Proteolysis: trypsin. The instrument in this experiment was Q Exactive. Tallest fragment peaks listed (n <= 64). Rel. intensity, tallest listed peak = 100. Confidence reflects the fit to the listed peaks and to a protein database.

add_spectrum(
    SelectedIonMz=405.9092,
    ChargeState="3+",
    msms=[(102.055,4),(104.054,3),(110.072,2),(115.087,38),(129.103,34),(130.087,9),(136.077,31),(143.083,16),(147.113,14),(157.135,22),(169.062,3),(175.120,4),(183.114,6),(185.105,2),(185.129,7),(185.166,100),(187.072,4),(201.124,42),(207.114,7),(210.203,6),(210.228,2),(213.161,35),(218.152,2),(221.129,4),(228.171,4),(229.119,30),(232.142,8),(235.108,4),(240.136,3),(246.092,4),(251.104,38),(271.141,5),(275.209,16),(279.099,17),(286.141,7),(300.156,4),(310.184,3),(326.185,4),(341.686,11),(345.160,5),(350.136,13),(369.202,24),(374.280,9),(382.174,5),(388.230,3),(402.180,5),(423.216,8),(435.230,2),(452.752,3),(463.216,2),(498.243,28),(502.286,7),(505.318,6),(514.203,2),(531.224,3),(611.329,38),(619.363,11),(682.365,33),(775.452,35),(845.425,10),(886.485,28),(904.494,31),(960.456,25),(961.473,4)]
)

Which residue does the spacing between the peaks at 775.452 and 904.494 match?
Taking the difference yields 129.042, in agreement with glutamate (E), residue mass 129.043.

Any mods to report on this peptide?
No, there is none to report.

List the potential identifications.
{"VLVEGVNMVKK": "99%"}

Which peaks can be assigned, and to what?
102.055: imm E
104.054: imm M
129.103: y1-18
130.087: y1-17
147.113: y1
185.166: a2
213.161: b2
271.141: int. GVN
275.209: y2
286.141: int. VEG
310.184: y5^2+
345.160: int. VNM
374.280: y3
388.230: y7^2+
402.180: int. GVNM
452.752: y8^2+
502.286: y9^2+
505.318: y4
619.363: y5
775.452: y7
886.485: y8-18
904.494: y8

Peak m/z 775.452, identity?
m/z 775.452, ion y7, the last 7 residues (GVNMVKK), charge 1+.